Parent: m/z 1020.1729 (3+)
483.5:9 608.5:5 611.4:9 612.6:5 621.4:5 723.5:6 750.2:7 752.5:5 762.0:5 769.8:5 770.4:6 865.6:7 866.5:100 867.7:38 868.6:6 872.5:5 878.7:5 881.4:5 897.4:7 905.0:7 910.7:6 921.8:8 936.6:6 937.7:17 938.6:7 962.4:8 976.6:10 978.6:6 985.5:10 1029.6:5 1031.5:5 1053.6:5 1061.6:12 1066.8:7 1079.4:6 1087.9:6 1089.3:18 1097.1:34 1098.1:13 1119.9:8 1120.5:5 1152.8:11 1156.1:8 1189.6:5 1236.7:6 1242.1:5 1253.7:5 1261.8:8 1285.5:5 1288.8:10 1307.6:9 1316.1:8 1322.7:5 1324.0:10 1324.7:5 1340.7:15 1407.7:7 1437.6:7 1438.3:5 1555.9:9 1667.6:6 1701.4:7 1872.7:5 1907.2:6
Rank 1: K(+8.01)LELEEPDSANSSFYSTQSAPASQANLR(+10.01) (99%)
Modifications: a heavy SILAC label on K1 and a heavy SILAC label on R28
Formula: C117[13C]12H202N30[15N]6O49
Backbone bonds with an ion: 11 of 27
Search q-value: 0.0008
Source protein: Nuclear mitotic apparatus protein 1 (Numa1, E9Q7G0)
Residues: 1804-1831
Stretches of unproven order: K1-E5, E6-D8, S9-A10, N11-F14, Y15-S16, Q18-S19, P21-S23, N26-R28
Fragment assignments: 483.5 [y4], 611.4 [y5], 621.4 [b5], 866.5 [y8], 867.7 [y8 M+1], 937.7 [y9], 938.6 [y9 M+1], 962.4 [b8], 1061.6 [b19(2+)], 1097.1 [b20(2+)], 1120.5 [b10], 1152.8 [y11], 1236.7 [y12-NH3], 1253.7 [y12], 1288.8 [b24(2+)], 1322.7 [y13-H2O], 1324.0 [b25(2+)], 1340.7 [y13 or y25(2+)], 1555.9 [b14], 1907.2 [b17]

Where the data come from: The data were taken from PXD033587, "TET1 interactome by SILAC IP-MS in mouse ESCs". Sample origin: Mus musculus. Experimental condition: material: embryonic stem cells; silac mix: empty vector IP (light) vs Tet1 FLAG IP (heavy). Cleaved with trypsin. Acquisition: CID on LTQ Orbitrap Velos. Fragment tolerance: 0.5 m/z.